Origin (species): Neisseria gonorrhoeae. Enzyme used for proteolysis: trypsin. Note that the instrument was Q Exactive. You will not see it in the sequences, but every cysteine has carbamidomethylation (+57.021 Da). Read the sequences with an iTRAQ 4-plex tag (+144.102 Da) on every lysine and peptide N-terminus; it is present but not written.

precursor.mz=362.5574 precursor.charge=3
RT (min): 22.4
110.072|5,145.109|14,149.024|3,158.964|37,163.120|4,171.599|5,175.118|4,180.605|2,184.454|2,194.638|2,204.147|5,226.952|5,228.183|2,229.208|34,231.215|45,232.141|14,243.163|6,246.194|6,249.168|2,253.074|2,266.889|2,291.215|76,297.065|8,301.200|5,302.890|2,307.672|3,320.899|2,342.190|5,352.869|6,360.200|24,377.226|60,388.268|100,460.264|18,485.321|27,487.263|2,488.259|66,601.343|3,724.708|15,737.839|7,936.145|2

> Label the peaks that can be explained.
291.215 (y1 +K), 388.268 (y2 +P), 194.638 (y2^2+), 485.321 (y3 +P), 243.163 (y3^2+), 232.141 (b1 +S), 360.200 (b2 +Q), 488.259 (b3 +Q), 601.343 (b4 +L), 342.190 (b2-H2O), 204.147 (a1), 460.264 (a3), 145.109 (whole tag)

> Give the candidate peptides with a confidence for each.
SQQLPPK
Probability correct: 99%
Runners-up: nothing close

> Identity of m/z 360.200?
m/z 360.200 corresponds to b2, i.e. the first 2 residues (SQ), charge 1+.

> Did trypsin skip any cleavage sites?
No missed sites.